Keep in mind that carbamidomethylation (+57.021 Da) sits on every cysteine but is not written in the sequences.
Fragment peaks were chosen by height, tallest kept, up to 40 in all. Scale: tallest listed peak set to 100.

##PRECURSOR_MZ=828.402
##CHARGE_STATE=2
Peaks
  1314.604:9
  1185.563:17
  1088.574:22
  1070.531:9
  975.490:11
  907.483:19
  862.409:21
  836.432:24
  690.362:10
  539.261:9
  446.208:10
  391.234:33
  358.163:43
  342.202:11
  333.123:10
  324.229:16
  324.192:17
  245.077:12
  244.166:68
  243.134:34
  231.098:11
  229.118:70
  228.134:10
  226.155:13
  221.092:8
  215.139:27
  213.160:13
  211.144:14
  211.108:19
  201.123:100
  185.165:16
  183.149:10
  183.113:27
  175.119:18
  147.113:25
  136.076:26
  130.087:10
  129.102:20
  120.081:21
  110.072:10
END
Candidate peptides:
1) EVLEDYASMNLFPK (75%)
2) EVLEDYAAM(+15.99)NLFPK (25%)
Different peptides fit this precursor.
Measured neutral mass: 1654.789 Da
Peaks accounted for, assuming the first:
201.123  a2
229.118  b2
244.166  y2
358.163  internal LED
243.134  internal LE
391.234  y3
215.139  internal LE-CO
136.076  immonium Y
147.113  y1
836.432  y7
120.081  immonium F
129.102  y1-H2O
211.108  b2-H2O
1185.563  y10
324.192  b3-H2O
185.165  internal VL-CO
213.160  internal VL
226.155  y2-H2O
245.077  internal ED
342.202  b3
446.208  internal SMNL
333.123  internal SMN
228.134  internal NL
130.087  y1-NH3
1070.531  y9
1314.604  y11

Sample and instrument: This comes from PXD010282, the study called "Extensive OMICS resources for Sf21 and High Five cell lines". Organisms in this study: Spodoptera frugiperda and Trichoplusia ni. Sample conditions: strain: Sf21; material: cells; extract: tryptic peptides, high pH reversed-phase prefractionated; method: MaxQuant Andromeda peak list, HCD FTMS. Proteolytic enzyme: trypsin. The peak lists were processed by MaxQuant, which moves fragments of known charge to their 1+ m/z.